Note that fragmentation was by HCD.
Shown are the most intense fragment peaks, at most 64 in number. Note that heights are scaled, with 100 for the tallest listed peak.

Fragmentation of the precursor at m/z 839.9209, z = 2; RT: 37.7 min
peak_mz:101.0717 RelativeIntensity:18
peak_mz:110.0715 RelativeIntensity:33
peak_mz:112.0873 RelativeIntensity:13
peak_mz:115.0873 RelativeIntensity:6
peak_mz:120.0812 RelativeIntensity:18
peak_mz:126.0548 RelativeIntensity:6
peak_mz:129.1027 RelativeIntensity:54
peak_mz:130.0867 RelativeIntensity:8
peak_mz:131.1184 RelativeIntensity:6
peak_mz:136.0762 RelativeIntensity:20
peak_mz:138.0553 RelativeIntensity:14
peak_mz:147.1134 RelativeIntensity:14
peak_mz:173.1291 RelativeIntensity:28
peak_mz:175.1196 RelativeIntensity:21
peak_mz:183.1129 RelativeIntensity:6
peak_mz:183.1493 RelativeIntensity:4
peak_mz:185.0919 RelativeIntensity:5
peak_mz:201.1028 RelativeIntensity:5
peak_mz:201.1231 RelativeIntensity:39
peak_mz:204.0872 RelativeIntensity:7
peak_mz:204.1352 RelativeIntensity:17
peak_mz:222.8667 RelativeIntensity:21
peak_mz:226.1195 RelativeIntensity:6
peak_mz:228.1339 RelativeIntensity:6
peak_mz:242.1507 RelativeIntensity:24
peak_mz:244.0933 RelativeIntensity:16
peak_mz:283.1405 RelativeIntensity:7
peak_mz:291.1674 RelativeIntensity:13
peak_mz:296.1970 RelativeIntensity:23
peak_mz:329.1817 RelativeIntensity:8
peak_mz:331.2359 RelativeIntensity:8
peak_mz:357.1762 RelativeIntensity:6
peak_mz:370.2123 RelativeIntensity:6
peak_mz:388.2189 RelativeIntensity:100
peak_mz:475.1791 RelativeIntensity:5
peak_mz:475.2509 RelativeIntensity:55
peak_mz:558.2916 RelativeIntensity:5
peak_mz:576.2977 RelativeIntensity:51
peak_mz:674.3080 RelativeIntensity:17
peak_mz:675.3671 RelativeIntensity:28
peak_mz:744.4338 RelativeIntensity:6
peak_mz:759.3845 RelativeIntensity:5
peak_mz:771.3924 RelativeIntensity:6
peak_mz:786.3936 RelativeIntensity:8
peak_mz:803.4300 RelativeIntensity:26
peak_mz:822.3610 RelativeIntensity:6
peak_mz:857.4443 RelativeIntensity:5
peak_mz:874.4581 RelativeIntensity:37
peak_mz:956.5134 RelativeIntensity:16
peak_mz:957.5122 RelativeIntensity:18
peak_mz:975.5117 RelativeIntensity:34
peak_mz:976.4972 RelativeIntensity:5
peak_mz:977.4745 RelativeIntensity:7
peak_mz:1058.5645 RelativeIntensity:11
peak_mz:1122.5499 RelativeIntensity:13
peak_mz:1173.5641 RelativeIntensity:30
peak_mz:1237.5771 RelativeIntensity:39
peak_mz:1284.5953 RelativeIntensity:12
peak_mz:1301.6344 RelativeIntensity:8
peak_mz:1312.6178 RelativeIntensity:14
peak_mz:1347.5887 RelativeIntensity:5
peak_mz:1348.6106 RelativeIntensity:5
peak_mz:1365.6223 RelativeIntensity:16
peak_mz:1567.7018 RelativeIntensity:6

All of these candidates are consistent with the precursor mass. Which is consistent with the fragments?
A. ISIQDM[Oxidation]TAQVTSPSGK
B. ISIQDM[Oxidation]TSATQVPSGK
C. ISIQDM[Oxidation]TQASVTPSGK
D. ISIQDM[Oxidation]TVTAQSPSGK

Which one? A, ISIQDM[Oxidation]TAQVTSPSGK.

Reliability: secure, 99%
Peak identities:
101.0717 immonium Q
129.1027 y1-H2O
130.0867 y1-NH3
147.1134 y1
173.1291 a2
183.1129 b2-H2O
185.0919 internal SP
201.1231 b2
204.1352 y2
228.1339 internal QV
242.1507 internal IQ
244.0933 internal QD
291.1674 y3
296.1970 b3-H2O
329.1817 internal SIQ
357.1762 internal IQD
370.2123 y4-H2O
388.2189 y4
475.2509 y5
558.2916 y6-H2O
576.2977 y6
674.3080 y13-H2O^2+
675.3671 y7
786.3936 y8-NH3
803.4300 y8
857.4443 y9-NH3
874.4581 y9
957.5122 y10-H2O
975.5117 y10
1122.5499 y11
1237.5771 y12
1301.6344 y13-CH4SO
1348.6106 y13-NH3
1365.6223 y13